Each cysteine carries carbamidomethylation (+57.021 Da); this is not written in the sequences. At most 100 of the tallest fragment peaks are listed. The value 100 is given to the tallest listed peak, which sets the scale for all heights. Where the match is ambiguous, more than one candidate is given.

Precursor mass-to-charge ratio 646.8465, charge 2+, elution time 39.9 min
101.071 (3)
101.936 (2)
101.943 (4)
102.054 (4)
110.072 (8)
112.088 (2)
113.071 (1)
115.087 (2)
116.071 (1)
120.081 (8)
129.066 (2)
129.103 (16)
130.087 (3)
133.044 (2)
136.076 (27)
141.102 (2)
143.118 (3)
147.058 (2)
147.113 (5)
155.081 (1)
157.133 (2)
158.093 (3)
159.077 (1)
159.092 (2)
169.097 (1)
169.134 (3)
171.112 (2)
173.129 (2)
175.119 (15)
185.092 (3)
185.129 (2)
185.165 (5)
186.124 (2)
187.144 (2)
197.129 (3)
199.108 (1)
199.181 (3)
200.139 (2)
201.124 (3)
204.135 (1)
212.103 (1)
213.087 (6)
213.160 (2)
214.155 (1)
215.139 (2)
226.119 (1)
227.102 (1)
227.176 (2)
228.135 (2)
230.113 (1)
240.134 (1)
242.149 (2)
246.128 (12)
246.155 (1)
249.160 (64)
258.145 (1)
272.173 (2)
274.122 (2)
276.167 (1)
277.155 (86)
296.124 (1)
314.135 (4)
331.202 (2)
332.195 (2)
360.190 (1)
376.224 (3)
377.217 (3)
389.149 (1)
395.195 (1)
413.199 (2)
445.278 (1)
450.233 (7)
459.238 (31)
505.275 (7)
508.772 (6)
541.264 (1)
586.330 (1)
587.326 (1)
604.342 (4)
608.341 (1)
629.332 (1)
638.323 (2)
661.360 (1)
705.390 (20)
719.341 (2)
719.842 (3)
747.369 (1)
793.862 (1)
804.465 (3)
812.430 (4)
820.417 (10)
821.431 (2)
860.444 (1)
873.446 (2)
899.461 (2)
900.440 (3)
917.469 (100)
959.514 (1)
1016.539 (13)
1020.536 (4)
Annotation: 175.119 = y1 +R, 276.167 = y2 +T, 377.217 = y3 +T, 505.275 = y4 +Q, 604.342 = y5 +V, 705.390 = y6 +T, 820.417 = y7 +D, 917.469 = y8 +P, 459.238 = y8 2+, 1016.539 = y9 +V, 508.772 = y9 2+, 277.155 = b2 +YL, 376.224 = b3 +V, 158.093 = y1-NH3, 360.190 = y3-NH3, 586.330 = y5-H2O, 900.440 = y8-NH3, 450.233 = y8-H2O 2+, 249.160 = a2, 169.134 = int. VP-CO, 173.129 = int. TV-CO, 185.092 = int. PD-CO, 185.165 = int. LV-CO, 197.129 = int. VP, 200.139 = int. VQ-CO, 201.124 = int. TV, 212.103 = int. QT-H2O, 213.087 = int. PD, 213.160 = int. LV, 228.135 = int. VQ, 230.113 = int. QT, 296.124 = int. PDT-H2O, 314.135 = int. PDT, 541.264 = int. PDTVQ, 101.071 = immonium Q, 112.088 = immonium R-NH3, 136.076 = immonium Y
Match: YLVPDTVQTTR - near certain
Molecular formula: C57H93N15O19 | Precursor mass error: +1.0 ppm | Share of listed intensity explained: 74% | Residues the ladder does not order: Y1-L2

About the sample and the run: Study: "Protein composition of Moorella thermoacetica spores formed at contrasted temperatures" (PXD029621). The sample analysed here came from Moorella thermoacetica ATCC 39073. The sample: strain: ATCC 39073; material: spores; treatment: sporulation at 55 °C; medium: meat liver agar; extract: total spore protein extract. Peptides were produced with trypsin as the protease. Instrument: Exactive Plus; fragmentation: HCD.